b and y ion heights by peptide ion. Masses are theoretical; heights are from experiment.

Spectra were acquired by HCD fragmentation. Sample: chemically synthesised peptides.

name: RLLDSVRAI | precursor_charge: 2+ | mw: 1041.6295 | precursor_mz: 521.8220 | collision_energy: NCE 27
132.10(6) y1 / 203.14(8) y2 / 270.19(2) b2 / 342.71(1) b6²⁺ / 359.24(2) y3
383.28(5) b3 / 420.76(43) b7²⁺ / 456.27(13) b8²⁺ / 458.31(2) y4 / 498.30(97) b4
545.34(100) y5 / 585.34(7) b5 / 660.37(6) y6 / 684.40(9) b6 / 773.45(8) y7
886.54(13) y8
END

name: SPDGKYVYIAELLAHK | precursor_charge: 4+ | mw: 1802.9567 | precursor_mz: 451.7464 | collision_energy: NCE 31
147.11(51) y1 / 185.09(23) b2 / 234.65(21) y4²⁺ / 243.12(13) b5²⁺ / 261.16(14) y7³⁺
284.17(53) y2 / 291.19(21) y5²⁺ / 355.21(94) y3 / 391.23(21) y7²⁺ / 447.77(18) y8²⁺
455.72(24) b8²⁺ / 468.29(100) y4 / 485.24(16) b5 / 529.31(22) y9²⁺ / 572.98(14) y15³⁺
581.38(59) y5 / 648.30(14) b6 / 710.42(53) y6 / 747.37(18) b7 / 781.46(93) y7
894.54(15) y8 / 910.43(35) b8
END

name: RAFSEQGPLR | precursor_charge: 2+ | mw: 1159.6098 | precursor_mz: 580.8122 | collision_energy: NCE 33
175.12(100) y1 / 228.15(8) b2 / 288.20(3) y2 / 360.18(2) b6²⁺ / 375.21(11) b3
385.26(7) y3 / 388.69(16) b7²⁺ / 437.21(10) b8²⁺ / 442.28(14) y4 / 462.25(9) b4
493.76(2) b9²⁺ / 570.34(73) y5 / 591.29(74) b5 / 699.38(7) y6 / 719.35(27) b6
776.37(67) b7 / 786.41(18) y7 / 933.48(31) y8 / 986.51(46) b9 / 1004.52(59) y9
END

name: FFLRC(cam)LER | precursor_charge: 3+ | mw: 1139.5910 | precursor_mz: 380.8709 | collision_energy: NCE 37
175.12(100) y1 / 209.13(1) y3²⁺ / 289.14(4) y4²⁺ / 295.14(2) b2 / 304.16(13) y2
367.19(14) y5²⁺ / 417.25(26) y3 / 423.73(73) y6²⁺ / 497.27(65) y7²⁺ / 577.28(71) y4
733.38(1) y5 / 837.44(8) b6
END

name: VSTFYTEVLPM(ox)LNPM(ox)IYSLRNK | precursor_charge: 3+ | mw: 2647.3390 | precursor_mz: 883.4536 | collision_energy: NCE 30
147.11(2) y1 / 187.11(9) b2 / 261.16(2) y2 / 288.16(5) b3 / 435.22(4) b4
530.34(3) y4 / 569.31(20) y9²⁺ / 598.29(4) b5 / 617.37(10) y5 / 682.87(3) y11²⁺
756.39(3) y12²⁺ / 780.44(15) y6 / 804.92(100) y13²⁺ / 828.38(5) b7 / 861.46(34) y14²⁺
893.52(4) y7 / 910.99(15) y15²⁺ / 975.51(7) y16²⁺ / 1026.04(19) y17²⁺ / 1040.53(4) b9
1107.57(15) y18²⁺ / 1137.61(32) y9 / 1181.10(3) y19²⁺ / 1251.62(9) b21²⁺ / 1251.65(9) y10
1364.74(4) y11 / 1608.80(18) b14 / 1608.82(18) y13
END

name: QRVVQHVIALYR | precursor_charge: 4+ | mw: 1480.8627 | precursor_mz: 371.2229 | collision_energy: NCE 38
175.12(100) y1 / 242.16(2) b4²⁺ / 285.17(8) b2 / 306.18(5) b5²⁺ / 338.18(71) y2
374.71(37) b6²⁺ / 384.24(6) b3 / 424.25(9) b7²⁺ / 436.26(1) y7²⁺ / 451.27(24) y3
483.30(16) b4 / 522.30(26) y4 / 611.36(59) b5 / 635.39(16) y5 / 734.46(6) y6
748.42(13) b6
END

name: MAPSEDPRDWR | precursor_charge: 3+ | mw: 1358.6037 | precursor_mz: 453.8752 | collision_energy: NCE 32
175.12(6) y1 / 203.08(6) b2 / 316.67(1) y4²⁺ / 361.20(52) y2 / 365.19(100) y5²⁺
422.71(1) y6²⁺ / 476.23(2) y3 / 487.23(1) y7²⁺ / 530.74(4) y8²⁺ / 579.27(19) y9²⁺
614.79(4) y10²⁺ / 729.38(3) y5
END

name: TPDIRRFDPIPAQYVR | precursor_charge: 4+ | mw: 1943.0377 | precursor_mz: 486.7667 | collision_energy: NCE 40
175.12(28) y1 / 199.11(2) b2 / 219.13(1) y3²⁺ / 274.19(14) y2 / 314.13(3) b3
334.51(6) b8³⁺ / 366.86(2) b9³⁺ / 367.20(6) y6²⁺ / 370.21(3) b6²⁺ / 437.25(39) y3
443.75(3) b7²⁺ / 501.26(100) b8²⁺ / 544.31(2) y13³⁺ / 549.79(34) b9²⁺ / 565.31(31) y4
583.32(1) b5 / 606.33(28) b10²⁺ / 636.35(19) y5 / 654.86(5) b11²⁺ / 690.38(4) b12²⁺
733.40(21) y6 / 754.40(1) b13²⁺ / 886.49(1) b7 / 1001.52(1) b8
END

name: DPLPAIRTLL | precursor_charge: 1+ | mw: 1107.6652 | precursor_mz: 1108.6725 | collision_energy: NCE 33
213.09(1) b2 / 326.17(1) b3 / 346.23(1) y3 / 423.22(1) b4 / 494.26(1) b5
502.33(1) y4 / 607.34(1) b6 / 615.42(1) y5 / 763.45(1) b7 / 783.51(2) y7
864.49(1) b8 / 896.59(1) y8 / 977.58(1) b9 / 993.65(100) y9
END

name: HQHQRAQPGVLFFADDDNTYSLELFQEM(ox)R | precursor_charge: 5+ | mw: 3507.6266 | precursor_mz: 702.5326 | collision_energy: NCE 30
175.12(10) y1 / 266.12(13) b2 / 322.15(8) y2 / 347.51(3) b9³⁺ / 363.67(5) y5²⁺
420.21(3) y6²⁺ / 443.72(11) b7²⁺ / 451.20(16) y3 / 467.25(3) b12³⁺ / 520.76(22) b9²⁺
570.29(60) b10²⁺ / 579.26(27) y4 / 626.84(100) b11²⁺ / 700.37(88) b12²⁺ / 726.32(35) y5
726.68(5) b19³⁺ / 773.90(26) b13²⁺ / 809.42(7) b14²⁺ / 839.41(21) y6 / 866.94(5) b15²⁺
886.44(10) b7 / 924.45(6) b16²⁺ / 968.45(13) y7 / 1081.53(8) y8 / 1168.57(10) y9
1331.63(3) y10
END

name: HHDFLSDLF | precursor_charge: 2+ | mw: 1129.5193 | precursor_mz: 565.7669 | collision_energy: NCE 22
166.09(40) y1 / 275.13(3) b2 / 279.17(16) y2 / 325.66(1) b5²⁺ / 369.17(1) b6²⁺
390.15(1) b3 / 394.20(2) y3 / 426.69(96) b7²⁺ / 481.23(3) y4 / 483.23(37) b8²⁺
537.22(4) b4 / 594.31(1) y5 / 650.30(15) b5 / 737.34(6) b6 / 852.36(100) b7
965.45(50) b8
END